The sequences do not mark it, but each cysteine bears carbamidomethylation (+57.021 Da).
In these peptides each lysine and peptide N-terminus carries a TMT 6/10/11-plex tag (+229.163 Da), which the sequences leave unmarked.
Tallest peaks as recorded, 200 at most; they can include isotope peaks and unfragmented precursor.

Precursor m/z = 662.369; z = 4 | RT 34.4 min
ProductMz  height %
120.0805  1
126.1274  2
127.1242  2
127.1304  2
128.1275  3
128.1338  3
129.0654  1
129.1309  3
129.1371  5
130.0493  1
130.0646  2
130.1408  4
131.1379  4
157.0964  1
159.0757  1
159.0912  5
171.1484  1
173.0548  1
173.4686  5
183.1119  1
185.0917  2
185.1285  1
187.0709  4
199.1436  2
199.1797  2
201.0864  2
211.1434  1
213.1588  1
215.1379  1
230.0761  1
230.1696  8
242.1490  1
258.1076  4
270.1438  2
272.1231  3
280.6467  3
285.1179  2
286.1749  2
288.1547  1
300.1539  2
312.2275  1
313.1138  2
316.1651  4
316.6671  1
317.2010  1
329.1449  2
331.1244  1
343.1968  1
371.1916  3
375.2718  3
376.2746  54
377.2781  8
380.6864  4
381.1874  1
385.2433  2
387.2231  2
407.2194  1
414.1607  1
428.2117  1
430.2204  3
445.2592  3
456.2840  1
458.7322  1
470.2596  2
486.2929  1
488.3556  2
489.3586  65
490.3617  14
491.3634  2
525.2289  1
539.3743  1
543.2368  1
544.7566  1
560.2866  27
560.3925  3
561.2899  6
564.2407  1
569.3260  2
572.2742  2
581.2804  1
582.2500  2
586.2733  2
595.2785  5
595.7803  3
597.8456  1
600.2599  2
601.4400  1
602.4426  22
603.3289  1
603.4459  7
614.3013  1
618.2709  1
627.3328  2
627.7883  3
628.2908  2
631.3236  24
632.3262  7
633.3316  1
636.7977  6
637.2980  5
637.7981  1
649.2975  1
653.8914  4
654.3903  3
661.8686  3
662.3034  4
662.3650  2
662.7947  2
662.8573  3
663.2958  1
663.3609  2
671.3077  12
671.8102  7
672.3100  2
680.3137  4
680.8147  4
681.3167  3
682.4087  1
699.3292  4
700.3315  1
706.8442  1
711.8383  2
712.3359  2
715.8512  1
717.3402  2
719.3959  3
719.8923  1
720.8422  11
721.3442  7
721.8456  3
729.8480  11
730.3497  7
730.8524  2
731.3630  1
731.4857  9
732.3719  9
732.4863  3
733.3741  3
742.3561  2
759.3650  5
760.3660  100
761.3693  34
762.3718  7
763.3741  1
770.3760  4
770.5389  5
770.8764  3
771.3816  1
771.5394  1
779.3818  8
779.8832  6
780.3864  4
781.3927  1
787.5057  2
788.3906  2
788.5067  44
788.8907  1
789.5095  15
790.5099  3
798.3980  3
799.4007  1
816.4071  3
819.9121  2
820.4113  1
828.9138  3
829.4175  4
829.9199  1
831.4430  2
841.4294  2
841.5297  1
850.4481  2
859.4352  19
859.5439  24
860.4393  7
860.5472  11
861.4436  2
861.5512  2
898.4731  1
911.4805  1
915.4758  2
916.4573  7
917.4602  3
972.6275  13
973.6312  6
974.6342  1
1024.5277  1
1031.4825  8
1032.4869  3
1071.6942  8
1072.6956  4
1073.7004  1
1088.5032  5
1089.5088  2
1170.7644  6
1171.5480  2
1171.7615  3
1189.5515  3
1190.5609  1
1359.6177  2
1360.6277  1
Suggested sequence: SQDAEVGDGTTSVVVLAGEILK (99%)
Calculated monoisotopic mass: 2645.4529 Da; Explained intensity: 70%; Bond coverage: 19 of 21; Observed mass: 2645.447 Da; Order not shown by the fragments: T11-V13
Fragment annotation:
mz,ion
760.37,b5
489.36,y2
376.27,y1
788.51,y5
761.37,b5 13C
560.29,b3
631.32,b4
859.54,y6
602.44,y3
859.44,b6
789.51,y5 13C
490.36,y2 13C
972.63,y7
860.55,y6 13C
731.49,y4
732.37,a5
377.28,y1 13C
1071.69,y8
1031.48,b8
230.17,intact tag
762.37,b5 13C2
860.44,b6 13C
916.46,b7
603.45,y3 13C
632.33,b4 13C
973.63,y7 13C
561.29,b3 13C
1170.76,y9
1088.50,b9
129.14,reporter
1072.70,y8 13C
131.14,reporter
187.07,int. DA
258.11,int. AGE
130.14,reporter
272.12,int. VGD
371.19,int. LAGE
790.51,y5 13C2
1171.76,y9 13C
1032.49,b8 13C
128.13,reporter
732.49,y4 13C
129.13,reporter
1189.55,b10
733.37,a5 13C
445.26,b2
917.46,b7 13C
128.13,reporter
127.12,reporter
861.55,y6 13C2
127.13,reporter
126.13,reporter
199.14,int. VV
201.09,int. AE
1089.51,b9 13C
831.44,a6
286.17,int. SVV
300.15,int. AEV
387.22,int. TSVV
742.36,b5-18
861.44,b6 13C2
385.24,int. SVVV
491.36,y2 13C2
662.37,precursor^4
270.14,int. TSV-18
329.14,int. VGDG
1359.62,b12-18
841.43,b6-18
1171.55,b10-18
841.53,y6-18
185.13,int. LA
312.23,int. VVL
288.15,int. TSV
173.05,int. GD
633.33,b4 13C2
1360.63,b12-18 13C
242.15,int. LAG
159.08,int. GT
213.16,int. VL
1190.56,b10 13C
974.63,y7 13C2
230.08,int. GDG
171.15,int. VV-28
317.20,b1
157.10,int. VG
331.12,int. GDGT
603.33,a4
129.07,int. AG
614.30,b4-17
763.37,b5 13C3
1073.70,y8 13C2

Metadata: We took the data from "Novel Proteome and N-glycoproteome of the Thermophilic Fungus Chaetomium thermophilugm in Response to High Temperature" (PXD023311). Species: Thermochaetoides thermophila. Recorded for this sample: strain: CGMCC 3.17990; material: mycelium; medium: CCM medium; time: 3 days growth; temperature: 30, 50 and 55 °C mixed in one TMT set; fraction: 13. Cleaved with trypsin. Recorded with HCD fragmentation (instrument: Q Exactive Plus).